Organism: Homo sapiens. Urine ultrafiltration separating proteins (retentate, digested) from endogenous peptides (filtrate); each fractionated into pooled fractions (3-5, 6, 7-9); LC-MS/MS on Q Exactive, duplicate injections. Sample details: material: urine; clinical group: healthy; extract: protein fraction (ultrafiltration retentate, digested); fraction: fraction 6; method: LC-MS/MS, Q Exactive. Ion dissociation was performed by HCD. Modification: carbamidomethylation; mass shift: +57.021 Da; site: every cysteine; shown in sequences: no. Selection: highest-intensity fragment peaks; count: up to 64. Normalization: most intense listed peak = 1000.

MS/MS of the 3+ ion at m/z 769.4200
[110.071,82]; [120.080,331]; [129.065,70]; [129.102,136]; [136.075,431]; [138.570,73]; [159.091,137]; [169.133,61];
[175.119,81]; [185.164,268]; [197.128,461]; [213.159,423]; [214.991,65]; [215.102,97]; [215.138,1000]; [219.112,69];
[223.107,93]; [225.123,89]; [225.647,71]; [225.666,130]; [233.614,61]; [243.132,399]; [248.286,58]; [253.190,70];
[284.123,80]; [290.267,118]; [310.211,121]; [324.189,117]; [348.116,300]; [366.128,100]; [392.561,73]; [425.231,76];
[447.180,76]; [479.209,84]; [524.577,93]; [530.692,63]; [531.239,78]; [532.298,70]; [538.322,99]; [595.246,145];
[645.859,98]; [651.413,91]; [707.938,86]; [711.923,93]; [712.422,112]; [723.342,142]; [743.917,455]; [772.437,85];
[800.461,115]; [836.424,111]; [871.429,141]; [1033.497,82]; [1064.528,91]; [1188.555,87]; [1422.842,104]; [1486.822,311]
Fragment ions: 175.119: y1, 595.246: y5, 723.342: y6, 836.424: y7, 1064.528: y9, 645.859: y11 2+, 1486.822: y13, 743.917: y13 2+, 800.461: y14 2+, 243.132: b2, 225.123: b2-H2O, 324.189: b3-H2O, 215.138: a2, 169.133: int. PV-CO, 185.164: int. IV-CO, 197.128: int. PV, 213.159: int. IV, 215.102: int. VD, 310.211: int. LPV, 348.116: int. DSY-H2O, 366.128: int. DSY, 479.209: int. DSYL, 538.322: int. PVILD, 136.075: imm Y
Assignment: EIVDSYLPVILDIIKGEM(+15.99)SR
Posterior probability: 0.90
Next best: none
Chemical formula: C103H172N24O33S; Calculated mass: 2305.2239 Da; Precursor error: +6.2 ppm; Cleavages seen: 9 of 19; Taxon: Homo sapiens; Neutral mass: 2305.238 Da